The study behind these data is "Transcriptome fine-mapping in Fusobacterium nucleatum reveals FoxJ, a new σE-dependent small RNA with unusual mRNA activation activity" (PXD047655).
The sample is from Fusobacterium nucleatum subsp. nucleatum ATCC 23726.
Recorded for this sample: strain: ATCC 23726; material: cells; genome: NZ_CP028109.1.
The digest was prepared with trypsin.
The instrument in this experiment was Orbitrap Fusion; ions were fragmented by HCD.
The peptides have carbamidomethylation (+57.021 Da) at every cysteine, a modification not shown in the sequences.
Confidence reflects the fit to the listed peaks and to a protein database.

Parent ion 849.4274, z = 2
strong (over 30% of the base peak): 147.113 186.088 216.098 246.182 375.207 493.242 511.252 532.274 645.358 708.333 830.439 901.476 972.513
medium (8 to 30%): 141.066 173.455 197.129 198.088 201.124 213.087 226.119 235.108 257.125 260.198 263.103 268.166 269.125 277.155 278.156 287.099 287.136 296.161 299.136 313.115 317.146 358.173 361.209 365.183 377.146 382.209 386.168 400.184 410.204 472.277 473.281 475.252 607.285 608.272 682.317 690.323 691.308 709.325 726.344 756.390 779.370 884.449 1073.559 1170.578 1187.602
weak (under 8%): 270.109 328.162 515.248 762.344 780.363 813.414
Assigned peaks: y1 147.113, internal AN 186.088, a2 197.129, internal NT-H2O 198.088, internal NT 216.098, y2 246.182, internal AGQ 257.125, a3 268.166, internal ANT-H2O 269.125, internal GND 287.099, internal ANT 287.136, b3 296.161, internal TNT-H2O 299.136, internal TNT 317.146, internal AAGQ 328.162, internal NTAA 358.173, y3 361.209, a4 382.209, internal GNDV 386.168, internal IGND 400.184, b4 410.204, y4 475.252, b5-H2O 493.242, b5 511.252, y5-NH3 515.248, y5 532.274, b6-H2O 607.285, b6-NH3 608.272, y6 645.358, b7-H2O 708.333, b7 726.344, y7-NH3 756.390, b8-H2O 779.370, y8-NH3 813.414, y8 830.439, y9-NH3 884.449, y9 901.476, y10 972.513, y11 1073.559, y12-NH3 1170.578, y12 1187.602
Top hit: [-17.0265]-QLANTNTAAGQIGNDVK
Conf.: 0.99
PTMs: cyclisation to pyroglutamate on the N-terminus | Theoretical neutral mass: 1696.8380 Da | Precursor error: +1.3 ppm | Share of listed intensity explained: 75% | Backbone bonds with an ion: 13 of 16 | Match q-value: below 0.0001 | From protein: Lipoprotein (HMPREF0397_0888, D5RCF3) | Order not fixed by the main ion series: Q1-A3, G10-Q11